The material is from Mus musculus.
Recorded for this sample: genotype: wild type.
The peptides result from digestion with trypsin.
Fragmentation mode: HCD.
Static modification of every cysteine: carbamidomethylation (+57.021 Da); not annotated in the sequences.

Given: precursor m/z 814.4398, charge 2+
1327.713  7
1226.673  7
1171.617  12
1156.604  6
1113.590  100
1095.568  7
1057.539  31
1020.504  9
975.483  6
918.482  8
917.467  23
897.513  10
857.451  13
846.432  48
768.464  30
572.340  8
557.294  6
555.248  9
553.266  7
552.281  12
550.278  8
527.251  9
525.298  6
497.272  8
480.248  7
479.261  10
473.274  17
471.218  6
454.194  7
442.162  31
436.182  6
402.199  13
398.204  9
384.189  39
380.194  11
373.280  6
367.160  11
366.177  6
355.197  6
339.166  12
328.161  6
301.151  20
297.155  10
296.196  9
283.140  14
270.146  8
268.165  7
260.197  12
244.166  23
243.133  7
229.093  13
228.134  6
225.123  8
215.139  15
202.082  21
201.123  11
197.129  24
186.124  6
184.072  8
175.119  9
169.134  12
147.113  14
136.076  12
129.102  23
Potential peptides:
- NSVTLPVAPAQTSSQK (prob. 99%)
Mods: none
Chemical formula: C69H118N20O25
Matched intensity: 44%
Bonds covered: 8 of 15
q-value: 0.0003
Source protein: Serine/threonine-protein kinase Chk2 (Chek2, Q9Z265)
Residues: 508-523
Measured neutral mass: 1626.865 Da
Residues whose order the peaks leave open: N1-S2, P6-V7, P9-Q11, T12-Q15
Peak identities: 129.10 y1-H2O, 147.11 y1, 184.07 b2-H2O, 202.08 b2, 268.17 int. PVA, 283.14 b3-H2O, 297.16 int. PAQ, 301.15 b3, 384.19 b4-H2O, 398.20 int. PAQT, 402.20 b4, 497.27 b5-H2O, 550.28 y5, 557.29 y11²⁺, 846.43 y8, 917.47 y9, 1113.59 y11, 1226.67 y12, 1327.71 y13